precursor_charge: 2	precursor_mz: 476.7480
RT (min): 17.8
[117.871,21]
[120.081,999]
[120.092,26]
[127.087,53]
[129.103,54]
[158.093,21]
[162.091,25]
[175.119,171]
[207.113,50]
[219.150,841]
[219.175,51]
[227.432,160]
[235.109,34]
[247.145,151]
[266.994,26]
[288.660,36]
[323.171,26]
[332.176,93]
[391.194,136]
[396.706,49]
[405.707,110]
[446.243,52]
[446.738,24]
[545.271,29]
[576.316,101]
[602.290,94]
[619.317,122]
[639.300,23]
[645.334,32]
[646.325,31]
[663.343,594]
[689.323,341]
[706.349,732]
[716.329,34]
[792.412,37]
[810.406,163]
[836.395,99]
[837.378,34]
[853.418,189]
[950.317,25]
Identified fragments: no assignments
Candidate: no confident match
Precursor neutral mass: 951.481 Da

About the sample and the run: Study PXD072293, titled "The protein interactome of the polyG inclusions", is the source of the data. Organism: Homo sapiens. The study identifies proteins associated with polyG intranuclear inclusions, relevant to neuronal intranuclear inclusion disease. HEK293T cells expressing nuclear-localized polyG–EGFP were lysed and the inclusions were purified by differential centrifugation and high-salt and sarcosyl washes, then analysed by proteomics. Experimental condition: strain: HEK293T; material: cells; genotype: nuclear polyG-EGFP overexpression; treatment: transfection with polyG-EGFP plasmid; time: 48 hours post transfection; extract: purified sarcosyl-insoluble inclusion fraction. Enzyme used for proteolysis: trypsin. The measurements used timsTOF Pro as the mass spectrometer and HCD for fragmentation.